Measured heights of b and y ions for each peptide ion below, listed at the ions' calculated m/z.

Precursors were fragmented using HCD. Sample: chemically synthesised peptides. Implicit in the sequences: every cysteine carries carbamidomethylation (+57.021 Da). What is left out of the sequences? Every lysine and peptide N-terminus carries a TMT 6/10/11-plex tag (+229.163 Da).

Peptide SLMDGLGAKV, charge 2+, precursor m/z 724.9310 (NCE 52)
317.2022;1.00 "b1+",
430.2863;0.37 "b2+",
475.3441;0.07 "y2+",
546.3813;0.04 "y3+",
561.3268;0.11 "b3+",
603.4027;0.06 "y4+",
676.3537;0.32 "b4+",
733.3752;0.16 "b5+",
773.5082;0.02 "y6+",
846.4592;0.03 "b6+",
903.4807;0.04 "b7+"

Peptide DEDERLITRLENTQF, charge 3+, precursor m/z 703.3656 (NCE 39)
166.0863;0.12 "y1+",
294.1448;0.02 "y2+",
345.1971;0.20 "b1+",
437.7088;0.13 "b5++",
474.2397;0.15 "b2+",
494.2509;0.02 "b6++",
550.7929;0.04 "b7++",
589.2667;1.00 "b3+",
601.3167;0.02 "b8++",
679.3673;0.01 "b9++",
695.8937;0.08 "y11++",
718.3093;0.06 "b4+",
760.4150;0.36 "y12++",
800.4306;0.02 "b11++",
817.9285;0.01 "y13++",
882.4498;0.03 "y14++",
1008.5109;0.02 "y8+",
1121.5950;0.03 "y9+",
1234.6790;0.04 "y10+"

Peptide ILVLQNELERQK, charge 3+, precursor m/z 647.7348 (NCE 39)
330.7213;0.55 "y3++",
343.2543;1.00 "b1+",
376.2757;0.52 "y1+",
395.2426;0.03 "y4++",
451.7847;0.48 "y5++",
456.3383;0.69 "b2+",
504.3343;0.41 "y2+",
516.3060;0.07 "y6++",
555.4067;0.90 "b3+",
573.3275;0.07 "y7++",
637.3568;0.14 "y8++",
660.4354;0.07 "y3+",
668.4908;0.45 "b4+",
693.8987;0.31 "y9++",
719.4350;0.10 "b10++",
743.4330;0.31 "y10++",
783.4643;0.03 "b11++",
789.4780;0.03 "y4+",
796.5494;0.24 "b5+",
799.9750;0.69 "y11++",
902.5621;0.03 "y5+",
910.5923;0.10 "b6+",
1039.6349;0.14 "b7+",
1145.6476;0.07 "y7+",
1273.7062;0.07 "y8+",
1281.7616;0.03 "b9+",
1386.7903;0.07 "y9+"

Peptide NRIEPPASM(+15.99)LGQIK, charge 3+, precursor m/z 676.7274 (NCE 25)
371.7241;1.00 "b4++",
376.2757;0.60 "y1+",
394.2656;0.05 "y5++",
420.2505;0.05 "b5++",
468.7769;0.05 "b6++",
489.3598;0.40 "y2+",
504.2954;0.15 "b7++",
511.2993;0.05 "y7++",
547.8114;0.15 "b8++",
617.4184;0.25 "y3+",
621.3291;0.55 "b9++",
643.8706;0.60 "y10++",
674.4398;0.75 "y4+",
677.8712;0.75 "b10++",
706.3819;0.35 "b11++",
742.4409;0.40 "b4+",
770.4112;0.45 "b12++",
787.5239;0.30 "y5+",
826.9532;0.30 "b13++",
1007.5836;0.10 "b7+",
1094.6156;0.05 "b8+",
1286.7340;0.25 "y10+"

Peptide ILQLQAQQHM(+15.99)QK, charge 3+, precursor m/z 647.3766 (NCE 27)
326.1885;0.06 "y3++",
343.2543;0.31 "b1+",
376.2757;0.51 "y1+",
394.7180;1.00 "y4++",
456.3383;0.22 "b2+",
458.7473;0.17 "y5++",
504.3343;0.87 "y2+",
522.7766;0.19 "y6++",
558.2951;0.27 "y7++",
584.3969;0.46 "b3+",
622.3244;0.09 "y8++",
645.3800;0.90 "b9++",
651.3697;0.79 "y3+",
678.8664;0.12 "y9++",
697.4810;0.41 "b4+",
718.8977;0.43 "b10++",
782.9270;0.18 "b11++",
788.4286;0.47 "y4+",
799.4377;0.27 "y11++",
825.5396;0.46 "b5+",
896.5767;0.32 "b6+",
916.4872;0.12 "y5+",
1024.6353;0.31 "b7+",
1152.6938;0.33 "b8+"

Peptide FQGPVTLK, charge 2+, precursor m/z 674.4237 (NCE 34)
376.2757;0.81 "y1+",
377.2386;1.00 "b1+",
393.7680;0.03 "y5++",
486.3080;0.02 "y7++",
489.3598;0.37 "y2+",
505.2972;0.85 "b2+",
562.3187;0.49 "b3+",
590.4075;0.57 "y3+",
659.3714;0.05 "b4+",
689.4759;0.07 "y4+",
758.4398;0.25 "b5+",
786.5287;0.45 "y5+",
843.5501;0.65 "y6+",
859.4875;0.24 "b6+",
971.6087;0.29 "y7+",
972.5716;0.23 "b7+"

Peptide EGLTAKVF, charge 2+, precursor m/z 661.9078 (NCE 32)
359.2128;0.30 "b1+",
416.2343;0.16 "b2+",
529.3184;0.30 "b3+",
529.8342;0.82 "b6++",
579.3683;1.00 "b7++",
622.4125;0.18 "y3+",
630.3660;0.21 "b4+",
693.4497;0.22 "y4+",
701.4031;0.19 "b5+",
794.4974;0.34 "y5+",
907.5814;0.10 "y6+",
964.6029;0.48 "y7+"

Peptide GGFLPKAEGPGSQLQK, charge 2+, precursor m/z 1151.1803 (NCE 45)
287.1917;0.13 "b1+",
344.2131;0.51 "b2+",
376.2757;0.30 "y1+",
491.2816;1.00 "b3+",
504.3343;0.21 "y2+",
604.3656;0.47 "b4+",
617.4184;0.12 "y3+",
629.8817;0.04 "b8++",
658.3923;0.02 "b9++",
701.4184;0.03 "b5+",
735.4294;0.01 "b11++",
745.4769;0.04 "y4+",
778.9455;0.01 "b12++",
832.5090;0.02 "y5+",
849.5012;0.02 "y12++",
889.5305;0.02 "y6+",
986.5832;0.07 "y7+",
1043.6046;0.09 "y8+",
1058.6763;0.13 "b6+",
1129.7134;0.05 "b7+",
1172.6472;0.03 "y9+",
1243.6843;0.04 "y10+",
1258.7560;0.04 "b8+",
1315.7775;0.02 "b9+",
1697.9950;0.01 "y12+"

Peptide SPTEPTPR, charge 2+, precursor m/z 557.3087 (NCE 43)
175.1190;0.19 "y1+",
272.1717;0.28 "y2+",
317.2022;0.64 "b1+",
470.2722;0.98 "y4+",
515.3027;0.22 "b3+",
644.3453;1.00 "b4+",
700.3624;0.05 "y6+",
741.3980;0.08 "b5+",
797.4152;0.43 "y7+",
842.4457;0.21 "b6+"